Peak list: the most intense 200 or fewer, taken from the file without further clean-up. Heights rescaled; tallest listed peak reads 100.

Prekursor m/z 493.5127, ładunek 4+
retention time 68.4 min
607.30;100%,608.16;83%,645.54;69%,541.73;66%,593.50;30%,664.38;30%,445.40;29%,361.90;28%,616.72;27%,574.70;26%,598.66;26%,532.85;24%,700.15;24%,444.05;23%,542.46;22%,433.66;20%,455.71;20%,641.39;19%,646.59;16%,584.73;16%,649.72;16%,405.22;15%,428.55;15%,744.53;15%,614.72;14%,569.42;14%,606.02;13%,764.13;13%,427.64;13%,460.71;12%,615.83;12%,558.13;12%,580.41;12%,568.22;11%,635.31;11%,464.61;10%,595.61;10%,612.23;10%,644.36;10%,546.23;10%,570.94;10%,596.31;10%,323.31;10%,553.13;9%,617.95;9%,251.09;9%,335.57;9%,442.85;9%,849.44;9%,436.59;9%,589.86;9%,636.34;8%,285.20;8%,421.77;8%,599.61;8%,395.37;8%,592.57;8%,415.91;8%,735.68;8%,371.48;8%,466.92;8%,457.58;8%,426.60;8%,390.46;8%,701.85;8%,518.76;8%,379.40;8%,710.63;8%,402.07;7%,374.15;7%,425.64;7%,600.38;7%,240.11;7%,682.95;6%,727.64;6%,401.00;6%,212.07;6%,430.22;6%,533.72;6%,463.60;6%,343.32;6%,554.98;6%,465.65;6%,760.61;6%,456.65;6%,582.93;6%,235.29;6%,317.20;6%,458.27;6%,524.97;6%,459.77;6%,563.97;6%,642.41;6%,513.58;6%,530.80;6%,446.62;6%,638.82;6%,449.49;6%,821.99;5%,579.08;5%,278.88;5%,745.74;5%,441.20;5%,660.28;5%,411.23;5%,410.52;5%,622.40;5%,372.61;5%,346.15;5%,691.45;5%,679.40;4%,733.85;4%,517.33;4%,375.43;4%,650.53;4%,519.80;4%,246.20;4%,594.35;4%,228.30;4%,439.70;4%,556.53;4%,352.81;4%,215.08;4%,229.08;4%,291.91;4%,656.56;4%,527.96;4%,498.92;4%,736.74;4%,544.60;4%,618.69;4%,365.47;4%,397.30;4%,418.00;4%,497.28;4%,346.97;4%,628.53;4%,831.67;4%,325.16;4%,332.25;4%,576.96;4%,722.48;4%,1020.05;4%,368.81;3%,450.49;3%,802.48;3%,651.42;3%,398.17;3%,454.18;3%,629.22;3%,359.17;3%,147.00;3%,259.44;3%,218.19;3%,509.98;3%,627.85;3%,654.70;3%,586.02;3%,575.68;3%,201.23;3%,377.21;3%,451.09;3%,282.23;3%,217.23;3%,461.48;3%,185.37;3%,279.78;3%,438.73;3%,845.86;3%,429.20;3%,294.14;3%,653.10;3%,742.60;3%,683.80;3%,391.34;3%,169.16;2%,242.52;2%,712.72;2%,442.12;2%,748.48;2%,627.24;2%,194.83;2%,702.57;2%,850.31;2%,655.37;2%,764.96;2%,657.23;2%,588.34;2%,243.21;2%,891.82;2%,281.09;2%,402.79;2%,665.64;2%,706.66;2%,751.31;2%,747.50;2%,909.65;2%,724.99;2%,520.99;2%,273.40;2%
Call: HLNLEHHSNMIAEAVKK
Confidence: firm
Calculated mass: 1970.0156 Da; Error: +3.1 ppm; Observed mass: 1970.022 Da
Peak labels:
445.40: y4
541.73: b9^2
546.23: y10^2
607.30: b10^2 or b5
614.72: y11^2
645.54: y6
646.59: y6 M+1
744.53: b6
764.13: b13^2

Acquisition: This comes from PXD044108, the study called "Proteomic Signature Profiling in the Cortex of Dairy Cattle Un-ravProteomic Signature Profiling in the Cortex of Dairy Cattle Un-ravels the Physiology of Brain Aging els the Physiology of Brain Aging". Organism of origin: Bos taurus. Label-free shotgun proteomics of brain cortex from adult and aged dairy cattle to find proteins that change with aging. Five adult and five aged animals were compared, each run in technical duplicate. Sample details: material: brain cortex; health: healthy; treatment: aged (16-24 years). The proteins underwent trypsin digestion. Instrument = LTQ Orbitrap; fragmentation = CID. Fragment m/z values are accurate only to about 0.5.